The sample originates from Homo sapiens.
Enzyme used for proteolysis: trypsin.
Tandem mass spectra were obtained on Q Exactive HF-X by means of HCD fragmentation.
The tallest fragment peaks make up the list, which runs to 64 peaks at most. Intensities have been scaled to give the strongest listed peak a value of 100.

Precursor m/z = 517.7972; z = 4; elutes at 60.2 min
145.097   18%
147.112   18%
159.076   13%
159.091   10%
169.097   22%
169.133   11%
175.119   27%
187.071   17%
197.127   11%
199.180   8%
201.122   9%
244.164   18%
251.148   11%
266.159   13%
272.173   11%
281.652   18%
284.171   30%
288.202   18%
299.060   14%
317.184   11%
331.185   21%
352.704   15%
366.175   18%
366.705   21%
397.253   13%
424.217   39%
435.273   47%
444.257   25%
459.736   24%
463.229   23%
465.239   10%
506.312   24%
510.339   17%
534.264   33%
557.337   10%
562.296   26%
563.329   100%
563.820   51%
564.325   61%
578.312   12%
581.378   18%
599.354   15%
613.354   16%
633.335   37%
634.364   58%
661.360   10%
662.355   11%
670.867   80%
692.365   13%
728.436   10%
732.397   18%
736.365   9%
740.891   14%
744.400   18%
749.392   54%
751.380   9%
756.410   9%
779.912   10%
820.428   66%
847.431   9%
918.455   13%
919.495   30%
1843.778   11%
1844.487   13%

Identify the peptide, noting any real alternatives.
RVTSIADRLNVDFALIHK (confidence 99%)

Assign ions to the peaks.
147.112 is y1, 266.159 is y2-18, 284.171 is y2, 397.253 is y3, 444.257 is b4, 510.339 is y4, 557.337 is b5, 563.820 is b10^2, 564.325 is b10^2+i, 581.378 is y5, 613.354 is b11^2, 662.355 is b12-17^2, 670.867 is b12^2, 728.436 is y6, 744.400 is b13^2, 756.410 is y13^2, 779.912 is b14^2
Likely co-fragmented peptide: APVEHVVADAGAFLR, 3+, precursor 517.95. Ions: 169.097 is b2, 175.119 is y1, 288.202 is y2, 435.273 is y3, 534.264 is b5, 563.329 is y5, 633.335 is b6, 634.364 is y6, 732.397 is b7, 749.392 is y7, 820.428 is y8, 919.495 is y9